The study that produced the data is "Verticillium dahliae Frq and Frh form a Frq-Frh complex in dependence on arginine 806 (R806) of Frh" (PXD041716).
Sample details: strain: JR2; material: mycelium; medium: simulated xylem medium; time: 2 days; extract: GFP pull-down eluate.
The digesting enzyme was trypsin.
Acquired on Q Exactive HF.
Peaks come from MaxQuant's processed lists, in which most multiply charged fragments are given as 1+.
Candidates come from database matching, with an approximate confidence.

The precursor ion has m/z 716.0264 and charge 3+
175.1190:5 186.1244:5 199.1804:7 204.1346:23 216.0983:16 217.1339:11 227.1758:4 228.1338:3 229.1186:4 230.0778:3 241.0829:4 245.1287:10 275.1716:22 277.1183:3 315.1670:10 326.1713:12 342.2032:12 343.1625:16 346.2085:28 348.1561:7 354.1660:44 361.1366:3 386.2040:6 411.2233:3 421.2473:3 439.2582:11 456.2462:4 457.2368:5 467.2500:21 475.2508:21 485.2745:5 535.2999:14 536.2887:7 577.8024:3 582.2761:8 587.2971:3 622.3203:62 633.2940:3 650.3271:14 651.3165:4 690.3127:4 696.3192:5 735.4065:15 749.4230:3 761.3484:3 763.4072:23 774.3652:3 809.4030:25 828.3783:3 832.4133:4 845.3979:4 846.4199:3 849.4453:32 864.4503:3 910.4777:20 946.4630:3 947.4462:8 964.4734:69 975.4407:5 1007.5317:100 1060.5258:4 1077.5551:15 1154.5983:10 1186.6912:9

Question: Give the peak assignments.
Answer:
* 175.1190 = y1
* 535.2999 = y4
* 650.3271 = y5
* 763.4072 = y6
* 910.4777 = y7
* 1007.5317 = y8
* 1154.5983 = y9
* 577.8024 = y9^2+
* 216.0983 = b2
* 315.1670 = b3
* 386.2040 = b4
* 485.2745 = b5
* 774.3652 = b8
* 845.3979 = b9
* 633.2940 = y5-NH3
* 828.3783 = b9-NH3
* 975.4407 = b10-NH3
* 343.1625 = internal-IDN
* 361.1366 = internal-SSDA

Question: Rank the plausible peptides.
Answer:
1. TNVAVSSDAFFPFIDNVFR, probability 0.99

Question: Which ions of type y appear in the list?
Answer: y1, y4, y5, y6, y7, y8 and y9.

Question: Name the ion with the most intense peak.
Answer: m/z: 1007.5317 | Ion: y8 | Description: the last 8 residues (PFIDNVFR), charge 1+

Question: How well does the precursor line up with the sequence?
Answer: That is an error of +2.0 ppm, since the calculated m/z is 716.0250.

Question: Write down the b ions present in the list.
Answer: b2, b3, b4, b5, b8 and b9.